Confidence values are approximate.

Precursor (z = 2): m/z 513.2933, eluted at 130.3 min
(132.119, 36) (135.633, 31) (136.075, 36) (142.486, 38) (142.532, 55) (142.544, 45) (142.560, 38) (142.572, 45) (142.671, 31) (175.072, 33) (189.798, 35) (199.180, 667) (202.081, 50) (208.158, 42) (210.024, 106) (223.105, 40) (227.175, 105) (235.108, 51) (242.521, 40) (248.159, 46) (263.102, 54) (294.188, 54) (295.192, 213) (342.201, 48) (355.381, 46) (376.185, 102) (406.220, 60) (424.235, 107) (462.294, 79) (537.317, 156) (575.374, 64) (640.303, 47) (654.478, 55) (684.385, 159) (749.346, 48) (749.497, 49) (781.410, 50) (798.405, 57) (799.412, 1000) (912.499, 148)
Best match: LIDFLESGK[Label:2H(4)]
Confidence in the match: 0.99
Modified residues: a SILAC label on K9 | Monoisotopic mass: 1024.5743 Da | Precursor error: -2.2 ppm | Share of listed intensity explained: 70% | Cleavages seen: 7 of 8 | Protein's organism: Homo sapiens
What each peak is: 199.180 is a2 | 208.158 is y2 | 227.175 is b2 | 235.108 is int(DF-CO) | 263.102 is int(DF) | 295.192 is y3 | 342.201 is b3 | 376.185 is int(IDF) | 406.220 is y4-H2O | 424.235 is y4 | 537.317 is y5 | 684.385 is y6 | 799.412 is y7 | 912.499 is y8

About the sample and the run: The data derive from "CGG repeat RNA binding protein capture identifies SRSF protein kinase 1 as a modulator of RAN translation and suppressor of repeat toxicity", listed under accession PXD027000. Derived from Homo sapiens. Experimental condition: strain: HEK293T; material: cells; extract: FLAG pull-down of PP7-tagged RNA. The digestion used trypsin. Tandem mass spectra were obtained on Orbitrap Fusion by means of HCD fragmentation.